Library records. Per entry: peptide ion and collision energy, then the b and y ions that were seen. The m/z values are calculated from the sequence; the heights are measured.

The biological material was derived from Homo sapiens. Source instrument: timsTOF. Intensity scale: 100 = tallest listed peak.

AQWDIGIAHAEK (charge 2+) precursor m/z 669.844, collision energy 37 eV
200.103	100	b2
276.155	41	y2
347.193	35	y3
386.182	49	b3
484.251	41	y4
555.289	41	y5
614.293	40	b5
668.373	46	y6
671.315	25	b6
725.394	31	y7
838.478	87	y8
855.436	6	b8
953.505	36	y9
992.495	26	b9
1063.532	34	b10
1139.584	36	y10

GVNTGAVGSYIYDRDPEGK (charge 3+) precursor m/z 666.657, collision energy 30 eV
271.140	70	b3
372.188	47	b4
430.230	21	y4
545.257	7	y5
546.770	40	y9++
599.315	50	b7
700.328	37	y12++
701.358	58	y6
749.862	88	y13++
785.381	80	y14++
813.892	100	y15++
816.385	74	y7
833.397	85	b16++
864.415	95	y16++
921.437	41	y17++
979.448	17	y8
1092.532	31	y9
1399.649	10	y12

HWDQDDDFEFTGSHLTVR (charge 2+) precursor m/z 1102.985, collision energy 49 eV
439.172	62	b3
567.231	93	b4
625.378	30	y5
682.258	100	b5
712.410	45	y6
797.285	42	b6
870.479	62	y8
912.312	61	b7
1293.659	44	y11

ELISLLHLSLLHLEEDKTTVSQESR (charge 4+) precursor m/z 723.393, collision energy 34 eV
391.194	71	y3
606.284	51	y5
704.831	33	y12++
705.353	40	y6
761.373	48	y13++
806.400	79	y7
829.903	61	y14++
907.448	44	y8
928.512	100	b16++
942.987	46	y16++
1150.570	23	y10

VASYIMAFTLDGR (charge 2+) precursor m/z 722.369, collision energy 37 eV
460.251	100	y4
534.292	47	b5
561.299	76	y5
708.367	88	y6
779.405	64	y7
910.445	79	y8

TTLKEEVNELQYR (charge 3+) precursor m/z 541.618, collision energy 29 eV
338.182	100	y2
466.241	47	y3
573.324	23	b5
579.306	46	b10++
579.325	80	y4
654.333	65	y10++
702.367	56	b6
708.367	27	y5
710.875	32	y11++
801.435	51	b7
822.410	89	y6
915.478	57	b8
1044.521	30	b9
1179.564	22	y9

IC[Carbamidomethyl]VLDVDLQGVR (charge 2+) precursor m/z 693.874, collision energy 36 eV
274.122	36	b2
373.190	47	b3
459.267	31	y4
486.274	38	b4
572.352	37	y5
601.301	31	b5
687.378	45	y6
700.370	45	b6
786.447	100	y7
815.397	17	b7
901.474	75	y8
1014.558	40	y9
1113.626	42	y10
1273.657	15	y11

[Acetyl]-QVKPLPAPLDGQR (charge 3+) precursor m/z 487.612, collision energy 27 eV
175.119	69	y1
270.145	60	b2
437.263	80	b8++
495.293	100	b4
532.298	62	y10++
596.346	74	y11++
645.880	85	y12++
685.363	60	y6

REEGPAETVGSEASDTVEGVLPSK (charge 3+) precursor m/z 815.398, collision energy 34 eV
331.198	36	y3
444.282	100	y4
472.215	32	b4
513.746	55	b10++
600.372	35	y6
640.305	43	b6
657.302	49	b13++
729.414	56	y7
738.365	48	y15++
769.348	22	b7
808.855	67	b16++
870.395	27	b8
922.911	55	b18++
951.422	15	b19++
1000.956	69	b20++
1026.485	13	b10
1057.498	44	b21++
1080.021	16	y22++
1131.589	41	y11
1475.722	19	y15

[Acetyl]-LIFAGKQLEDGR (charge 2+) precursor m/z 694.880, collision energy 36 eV
232.140	73	y2
347.167	47	y3
476.210	35	y4
589.294	100	y5
717.353	73	y6
845.448	38	y7
902.469	63	y8
973.506	30	y9
1120.575	67	y10
1214.642	45	b11

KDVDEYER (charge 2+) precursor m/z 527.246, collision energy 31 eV
304.162	64	y2
467.225	72	y3
596.267	30	y4
711.294	92	y5
750.330	50	b6
810.363	100	y6
925.390	75	y7

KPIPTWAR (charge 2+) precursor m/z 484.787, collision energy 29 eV
339.239	49	b3
436.292	21	b4
533.283	30	y4
630.336	100	y5
743.420	17	y6
840.473	51	y7